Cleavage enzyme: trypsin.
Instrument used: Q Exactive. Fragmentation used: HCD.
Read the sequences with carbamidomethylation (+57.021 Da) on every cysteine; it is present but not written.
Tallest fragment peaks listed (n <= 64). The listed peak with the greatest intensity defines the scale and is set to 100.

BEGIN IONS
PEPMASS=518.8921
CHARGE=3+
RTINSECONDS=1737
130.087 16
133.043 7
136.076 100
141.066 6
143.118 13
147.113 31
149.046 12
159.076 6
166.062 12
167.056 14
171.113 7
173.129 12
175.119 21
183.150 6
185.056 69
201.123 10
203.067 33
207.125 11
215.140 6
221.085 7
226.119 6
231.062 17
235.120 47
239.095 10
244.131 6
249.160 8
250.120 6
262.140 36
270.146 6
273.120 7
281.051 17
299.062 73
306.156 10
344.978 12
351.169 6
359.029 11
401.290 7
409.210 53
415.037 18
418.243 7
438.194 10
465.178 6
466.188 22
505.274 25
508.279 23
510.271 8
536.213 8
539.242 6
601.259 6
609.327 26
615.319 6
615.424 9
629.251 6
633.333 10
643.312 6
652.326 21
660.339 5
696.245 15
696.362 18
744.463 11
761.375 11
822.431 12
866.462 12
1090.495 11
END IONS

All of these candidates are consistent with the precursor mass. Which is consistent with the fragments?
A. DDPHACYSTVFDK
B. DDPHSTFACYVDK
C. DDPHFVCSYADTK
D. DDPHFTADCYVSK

Option A: DDPHACYSTVFDK.

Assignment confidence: very strong, 99%
Annotation: 130.087 is y(1)-NH3+; 133.043 is imm. C(cam); 136.076 is imm. Y; 147.113 is y(1)+; 203.067 is a(2)+; 231.062 is b(2)+; 244.131 is y(2)-H2O+; 262.140 is y(2)+; 306.156 is int. PHA; 409.210 is y(3)+; 465.178 is b(4)+; 466.188 is int. PHAC; 508.279 is y(4)+; 536.213 is b(5)+; 609.327 is y(5)+; 629.251 is int. PHACY; 696.245 is b(6)+; 696.362 is y(6)+; 1090.495 is y(9)+
Probably mixed in: TNGILFCGR/2 at m/z 519.27, with 175.119 is y(1)+; 273.120 is b(3)+; 539.242 is y(4)+; 652.326 is y(5)+; 822.431 is y(7)+